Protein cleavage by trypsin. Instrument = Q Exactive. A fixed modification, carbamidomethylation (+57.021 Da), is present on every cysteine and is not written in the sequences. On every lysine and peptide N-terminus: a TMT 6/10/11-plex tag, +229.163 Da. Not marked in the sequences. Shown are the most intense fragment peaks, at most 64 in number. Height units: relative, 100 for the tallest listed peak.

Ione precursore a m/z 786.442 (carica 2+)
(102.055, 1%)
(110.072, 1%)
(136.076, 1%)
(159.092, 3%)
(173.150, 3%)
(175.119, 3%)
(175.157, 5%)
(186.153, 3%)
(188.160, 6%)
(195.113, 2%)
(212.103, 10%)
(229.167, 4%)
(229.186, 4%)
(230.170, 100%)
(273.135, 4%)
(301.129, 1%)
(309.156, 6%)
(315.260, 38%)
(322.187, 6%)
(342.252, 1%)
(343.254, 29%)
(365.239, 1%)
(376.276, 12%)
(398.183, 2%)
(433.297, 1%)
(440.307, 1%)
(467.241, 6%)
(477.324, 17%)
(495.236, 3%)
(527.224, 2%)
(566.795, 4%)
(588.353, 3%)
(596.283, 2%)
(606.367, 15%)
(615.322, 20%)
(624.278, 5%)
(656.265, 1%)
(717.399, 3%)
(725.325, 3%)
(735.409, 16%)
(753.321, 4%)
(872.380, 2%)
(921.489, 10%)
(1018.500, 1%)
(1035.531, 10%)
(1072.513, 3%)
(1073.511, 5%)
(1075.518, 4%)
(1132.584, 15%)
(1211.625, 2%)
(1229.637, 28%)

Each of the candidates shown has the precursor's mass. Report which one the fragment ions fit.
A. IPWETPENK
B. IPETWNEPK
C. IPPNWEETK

C; IPPNWEETK.

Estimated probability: 0.99
Fragment annotation:
376.276  y1+
477.324  y2+
606.367  y3+
735.409  y4+
921.489  y5+
1035.531  y6+
1132.584  y7+
566.795  y7++
1229.637  y8+
615.322  y8++
343.254  b1+
440.307  b2+
588.353  y3-H2O+
717.399  y4-H2O+
1018.500  y6-NH3+
1211.625  y8-H2O+
315.260  a1+
195.113  int PP
212.103  int PN
273.135  int NW-CO
301.129  int NW
309.156  int PPN
398.183  int PNW
495.236  int PPNW
527.224  int PNWE
624.278  int PPNWE
656.265  int PNWEE
753.321  int PPNWEE
102.055  imm E
159.092  imm W
230.170  cleaved tag